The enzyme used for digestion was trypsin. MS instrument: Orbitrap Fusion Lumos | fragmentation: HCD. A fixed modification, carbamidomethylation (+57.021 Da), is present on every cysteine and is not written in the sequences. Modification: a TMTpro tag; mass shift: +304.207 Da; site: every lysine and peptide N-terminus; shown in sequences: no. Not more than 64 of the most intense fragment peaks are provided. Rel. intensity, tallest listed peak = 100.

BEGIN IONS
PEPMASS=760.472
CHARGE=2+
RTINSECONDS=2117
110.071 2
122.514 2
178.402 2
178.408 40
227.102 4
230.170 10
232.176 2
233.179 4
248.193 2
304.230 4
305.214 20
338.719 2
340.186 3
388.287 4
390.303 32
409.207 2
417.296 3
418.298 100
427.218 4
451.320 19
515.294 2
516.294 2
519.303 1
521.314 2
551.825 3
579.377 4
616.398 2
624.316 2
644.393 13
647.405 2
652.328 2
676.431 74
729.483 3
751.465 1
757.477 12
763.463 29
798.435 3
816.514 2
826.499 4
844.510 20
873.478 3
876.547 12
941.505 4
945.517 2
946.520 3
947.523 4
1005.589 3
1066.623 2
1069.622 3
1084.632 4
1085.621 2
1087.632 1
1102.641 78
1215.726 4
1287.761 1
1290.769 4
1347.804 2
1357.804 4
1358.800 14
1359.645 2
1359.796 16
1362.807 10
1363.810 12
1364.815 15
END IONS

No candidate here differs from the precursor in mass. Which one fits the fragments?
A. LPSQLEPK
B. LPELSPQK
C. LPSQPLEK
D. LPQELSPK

Candidate B, LPELSPQK. Counting the matched b and y ions gives 6 for A, 13 for B, 6 for C and 6 for D.

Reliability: near certain, 99%
Interpreted peaks:
| m/z | ion |
|---|---|
| 451.320 | y_1 |
| 579.377 | y_2 |
| 676.431 | y_3 |
| 763.463 | y_4 |
| 876.547 | y_5 |
| 1005.589 | y_6 |
| 1102.641 | y_7 |
| 551.825 | y_7^2 |
| 418.298 | b_1 |
| 644.393 | b_3 |
| 757.477 | b_4 |
| 844.510 | b_5 |
| 1069.622 | b_7 |
| 1084.632 | y_7-H2O |
| 1085.621 | y_7-NH3 |
| 826.499 | b_5-H2O |
| 390.303 | a_1 |
| 616.398 | a_3 |
| 729.483 | a_4 |
| 816.514 | a_5 |
| 751.465 | precursor-H2O^2 |
| 227.102 | PE internal |
| 340.186 | PEL internal |
| 427.218 | PELS internal |
| 652.328 | PELSPQ internal |
| 305.214 | whole tag |